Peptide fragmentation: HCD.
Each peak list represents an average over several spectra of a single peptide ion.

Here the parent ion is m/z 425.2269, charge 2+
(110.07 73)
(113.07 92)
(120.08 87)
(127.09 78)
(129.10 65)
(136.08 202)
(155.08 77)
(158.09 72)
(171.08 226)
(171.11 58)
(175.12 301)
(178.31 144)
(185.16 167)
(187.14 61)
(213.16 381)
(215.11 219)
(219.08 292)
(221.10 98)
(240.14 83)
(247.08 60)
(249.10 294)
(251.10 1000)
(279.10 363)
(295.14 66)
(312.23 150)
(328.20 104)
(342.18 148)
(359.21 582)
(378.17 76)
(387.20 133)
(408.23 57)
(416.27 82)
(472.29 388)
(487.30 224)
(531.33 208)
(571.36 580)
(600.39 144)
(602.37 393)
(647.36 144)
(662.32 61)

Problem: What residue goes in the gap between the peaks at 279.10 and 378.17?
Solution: Delta = 99.07; match: valine (V) (residue mass 99.07).

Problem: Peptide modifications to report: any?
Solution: Modifications to report: none.

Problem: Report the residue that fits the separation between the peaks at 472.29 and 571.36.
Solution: Gap 99.07: valine (V), residue mass 99.07.

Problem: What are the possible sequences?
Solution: DYVIPSR (prob. 0.98)

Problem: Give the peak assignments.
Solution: y1 +R at 175.12, y3 +PS at 359.21, y4 +I at 472.29, y5 +V at 571.36, b2 +DY at 279.10, b3 +V at 378.17, y1-NH3 at 158.09, y3-NH3 at 342.18, a2 at 251.10, int(VI-CO) at 185.16, int(VI) at 213.16, imm. Y at 136.08

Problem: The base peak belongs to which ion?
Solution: The peak at m/z 251.10 is the ion a2, which here means the first 2 residues (DY), charge 1+, minus CO.